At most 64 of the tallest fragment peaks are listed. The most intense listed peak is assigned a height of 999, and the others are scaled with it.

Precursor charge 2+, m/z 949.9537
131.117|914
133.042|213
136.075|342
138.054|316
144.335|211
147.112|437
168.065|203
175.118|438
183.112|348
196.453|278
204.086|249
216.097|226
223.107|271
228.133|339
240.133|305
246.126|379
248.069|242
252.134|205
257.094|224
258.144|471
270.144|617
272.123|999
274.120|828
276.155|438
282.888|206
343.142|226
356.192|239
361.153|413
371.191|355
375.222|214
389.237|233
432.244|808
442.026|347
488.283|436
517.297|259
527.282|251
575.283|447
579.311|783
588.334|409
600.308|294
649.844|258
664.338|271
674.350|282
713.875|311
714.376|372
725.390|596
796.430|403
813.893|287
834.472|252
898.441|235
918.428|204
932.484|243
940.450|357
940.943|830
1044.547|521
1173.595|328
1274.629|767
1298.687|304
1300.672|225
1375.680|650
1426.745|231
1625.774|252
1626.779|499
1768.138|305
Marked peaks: 133.042 is immonium C(cam) | 136.075 is immonium Y | 147.112 is y1 | 246.126 is a2 | 258.144 is y2-H2O | 274.120 is b2 | 276.155 is y2 | 343.142 is b3-H2O | 361.153 is b3 | 371.191 is internal QIE | 389.237 is y3 | 517.297 is y4 | 588.334 is y5 | 725.390 is y6 | 796.430 is y7 | 940.943 is precursor-H2O²⁺ | 1044.547 is y9 | 1173.595 is y10 | 1274.629 is y11 | 1375.680 is y12 | 1625.774 is y14
Suggested sequence: LC(cam)SYTTETFAHAQIEK
Certainty: 0.99
Mods: carbamidomethylation on C2
Formula: C83H127N21O28S
Matched intensity: 38%

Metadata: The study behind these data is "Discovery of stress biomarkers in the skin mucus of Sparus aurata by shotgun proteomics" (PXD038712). Taxon: Sparus aurata. The sample: material: skin mucus; treatment: hypoxia. For digestion, trypsin was used. Data were collected on Q Exactive.